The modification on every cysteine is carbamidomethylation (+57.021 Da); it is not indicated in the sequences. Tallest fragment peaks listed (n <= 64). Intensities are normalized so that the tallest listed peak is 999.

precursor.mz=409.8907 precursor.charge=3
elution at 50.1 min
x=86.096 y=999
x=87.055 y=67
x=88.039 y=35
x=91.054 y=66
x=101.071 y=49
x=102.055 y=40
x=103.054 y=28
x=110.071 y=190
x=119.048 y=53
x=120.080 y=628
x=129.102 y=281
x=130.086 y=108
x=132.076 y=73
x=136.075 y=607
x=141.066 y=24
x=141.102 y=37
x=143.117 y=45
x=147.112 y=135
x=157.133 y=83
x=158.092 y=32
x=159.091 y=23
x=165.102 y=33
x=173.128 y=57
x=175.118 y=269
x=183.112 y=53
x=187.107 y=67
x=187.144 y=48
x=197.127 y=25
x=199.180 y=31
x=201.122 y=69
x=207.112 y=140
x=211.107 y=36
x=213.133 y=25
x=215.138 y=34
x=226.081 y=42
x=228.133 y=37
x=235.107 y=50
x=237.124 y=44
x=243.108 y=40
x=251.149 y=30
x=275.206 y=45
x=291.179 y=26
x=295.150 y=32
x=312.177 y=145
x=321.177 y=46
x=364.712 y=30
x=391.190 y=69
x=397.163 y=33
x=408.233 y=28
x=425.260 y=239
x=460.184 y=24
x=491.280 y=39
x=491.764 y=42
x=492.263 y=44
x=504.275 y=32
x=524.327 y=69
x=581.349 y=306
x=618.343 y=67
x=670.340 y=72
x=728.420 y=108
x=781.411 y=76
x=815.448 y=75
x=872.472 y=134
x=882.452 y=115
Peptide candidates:
#1 INQGSFGVLHR, probability 0.99
Elemental formula: C54H86N18O15; Precursor error: -1.4 ppm; Matched intensity: 58%; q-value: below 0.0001; Precursor neutral mass: 1226.650 Da
Fragment assignments: 86.10: immonium L/I, 87.06: immonium N, 101.07: immonium Q, 110.07: immonium H, 120.08: immonium F, 158.09: y(1)-NH3+, 175.12: y(1)+, 207.11: int(SF-CO), 211.11: b(2)-NH3+, 213.13: y(3)++, 228.13: b(2)+, 235.11: int(SF), 243.11: int(NQ), 251.15: int(LH), 291.18: y(5)++, 295.15: y(2)-NH3+, 312.18: y(2)+, 364.71: y(6)++, 408.23: y(7)++, 425.26: y(3)+, 491.76: y(9)-H2O++, 492.26: y(9)-H2O++ M+1, 524.33: y(4)+, 581.35: y(5)+, 728.42: y(6)+, 815.45: y(7)+, 872.47: y(8)+

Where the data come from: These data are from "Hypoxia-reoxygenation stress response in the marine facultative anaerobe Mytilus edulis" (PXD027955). Taxon: Mytilus edulis. The proteins underwent trypsin digestion. The instrument in this experiment was Q Exactive.